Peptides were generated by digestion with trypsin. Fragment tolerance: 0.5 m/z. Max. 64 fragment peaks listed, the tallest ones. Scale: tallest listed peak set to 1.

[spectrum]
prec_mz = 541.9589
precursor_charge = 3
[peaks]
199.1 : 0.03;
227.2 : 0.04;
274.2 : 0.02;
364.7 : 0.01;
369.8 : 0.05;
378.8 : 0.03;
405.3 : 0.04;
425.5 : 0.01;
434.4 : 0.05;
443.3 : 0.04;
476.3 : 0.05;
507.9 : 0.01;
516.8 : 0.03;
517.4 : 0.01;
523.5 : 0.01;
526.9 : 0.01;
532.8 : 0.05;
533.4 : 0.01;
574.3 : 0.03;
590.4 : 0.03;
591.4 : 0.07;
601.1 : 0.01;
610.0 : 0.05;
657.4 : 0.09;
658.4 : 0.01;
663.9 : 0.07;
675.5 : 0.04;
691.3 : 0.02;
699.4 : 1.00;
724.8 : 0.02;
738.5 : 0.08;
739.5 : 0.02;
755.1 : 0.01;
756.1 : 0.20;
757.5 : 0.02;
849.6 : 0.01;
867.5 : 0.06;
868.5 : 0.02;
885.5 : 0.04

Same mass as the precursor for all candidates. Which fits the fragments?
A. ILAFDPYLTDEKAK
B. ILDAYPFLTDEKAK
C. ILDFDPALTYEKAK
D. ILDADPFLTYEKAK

ILAFDPYLTDEKAK, labeled A. How many b and y ions does each candidate match? 9 for A, 7 for B, 6 for C and 6 for D.

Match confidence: high
Ion assignments: 199.1 -> a2 | 227.2 -> b2 | 532.8 -> y9(2+) | 657.4 -> b6 | 658.4 -> b6+i | 663.9 -> y11(2+) | 699.4 -> y12(2+) | 756.1 -> y13(2+)